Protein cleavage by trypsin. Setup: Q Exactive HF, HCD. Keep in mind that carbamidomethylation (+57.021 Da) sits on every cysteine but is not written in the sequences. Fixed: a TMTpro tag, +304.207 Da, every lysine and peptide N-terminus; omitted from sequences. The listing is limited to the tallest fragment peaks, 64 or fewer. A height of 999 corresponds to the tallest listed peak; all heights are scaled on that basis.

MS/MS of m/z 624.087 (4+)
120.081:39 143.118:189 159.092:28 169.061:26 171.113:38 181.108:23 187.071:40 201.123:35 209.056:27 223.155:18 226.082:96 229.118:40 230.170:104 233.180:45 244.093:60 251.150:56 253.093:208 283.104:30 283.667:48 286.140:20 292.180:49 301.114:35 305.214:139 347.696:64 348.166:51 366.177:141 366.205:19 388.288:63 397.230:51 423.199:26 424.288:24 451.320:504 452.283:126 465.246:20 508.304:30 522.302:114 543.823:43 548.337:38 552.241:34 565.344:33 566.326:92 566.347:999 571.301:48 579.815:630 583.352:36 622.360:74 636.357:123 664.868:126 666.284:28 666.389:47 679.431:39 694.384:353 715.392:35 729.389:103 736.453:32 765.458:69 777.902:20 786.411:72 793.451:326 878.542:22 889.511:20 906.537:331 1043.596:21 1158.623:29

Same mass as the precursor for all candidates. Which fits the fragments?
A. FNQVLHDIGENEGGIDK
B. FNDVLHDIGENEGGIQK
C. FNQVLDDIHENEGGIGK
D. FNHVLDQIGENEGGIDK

Option A. Tally of matched b and y ions: 17 for A, 3 for B, 6 for C and 12 for D.

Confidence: 0.99
Fragment matches:
| m/z | ion |
|---|---|
| 451.320 | y1 |
| 566.347 | y2 |
| 679.431 | y3 |
| 736.453 | y4 |
| 452.283 | b1 |
| 566.326 | b2 |
| 694.384 | b3 |
| 793.451 | b4 |
| 906.537 | b5 |
| 1043.596 | b6 |
| 522.302 | b6^2 |
| 1158.623 | b7 |
| 579.815 | b7^2 |
| 636.357 | b8^2 |
| 664.868 | b9^2 |
| 729.389 | b10^2 |
| 786.411 | b11^2 |
| 548.337 | y2-18 |
| 889.511 | b5-17 |
| 571.301 | b7-17^2 |
| 777.902 | b11-17^2 |
| 424.288 | a1 |
| 666.389 | a3 |
| 765.458 | a4 |
| 878.542 | a5 |
| 143.118 | int IG-28 |
| 169.061 | int GE-18 |
| 171.113 | int IG |
| 187.071 | int GE |
| 201.123 | int DI-28 |
| 223.155 | int LH-28 |
| 226.082 | int EN-18 |
| 229.118 | int DI |
| 244.093 | int EN |
| 251.150 | int LH |
| 253.093 | int HD |
| 283.104 | int GEN-18 |
| 286.140 | int DIG |
| 301.114 | int GEN |
| 366.177 | int LHD |
| 423.199 | int HDIG |
| 465.246 | int VLHD |
| 120.081 | F immonium |
| 305.214 | whole tag |